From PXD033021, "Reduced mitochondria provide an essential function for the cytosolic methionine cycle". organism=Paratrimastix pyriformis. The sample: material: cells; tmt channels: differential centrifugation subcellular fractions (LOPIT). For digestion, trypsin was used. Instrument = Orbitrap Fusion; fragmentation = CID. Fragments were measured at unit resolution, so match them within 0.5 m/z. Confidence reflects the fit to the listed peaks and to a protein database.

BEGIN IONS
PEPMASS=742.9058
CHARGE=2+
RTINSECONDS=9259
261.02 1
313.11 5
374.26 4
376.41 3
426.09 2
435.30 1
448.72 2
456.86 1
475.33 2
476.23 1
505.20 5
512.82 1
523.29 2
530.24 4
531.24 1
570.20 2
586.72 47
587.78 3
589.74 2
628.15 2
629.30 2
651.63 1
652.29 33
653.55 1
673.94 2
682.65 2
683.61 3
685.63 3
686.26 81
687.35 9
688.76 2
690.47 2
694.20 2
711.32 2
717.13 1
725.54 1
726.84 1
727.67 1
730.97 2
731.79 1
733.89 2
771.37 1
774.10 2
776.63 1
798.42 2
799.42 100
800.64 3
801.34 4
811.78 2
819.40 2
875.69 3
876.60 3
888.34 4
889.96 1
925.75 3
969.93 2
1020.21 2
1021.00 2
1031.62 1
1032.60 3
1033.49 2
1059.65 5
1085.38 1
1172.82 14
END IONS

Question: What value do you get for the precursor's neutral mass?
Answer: Applying (m/z − 1.00728) × 2 yields 1483.797 Da.

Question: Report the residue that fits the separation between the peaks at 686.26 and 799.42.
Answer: Gap 113.16: leucine or isoleucine (L/I), residue mass 113.08.

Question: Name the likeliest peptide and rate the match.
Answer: (tmt)-GLTQGIPYLMY (prob. 99%)

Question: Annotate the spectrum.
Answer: 313.11 -> y2, 686.26 -> y5, 687.35 -> y5+i, 799.42 -> y6, 1059.65 -> b8, 1172.82 -> b9

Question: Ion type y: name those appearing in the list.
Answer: y2, y5 and y6.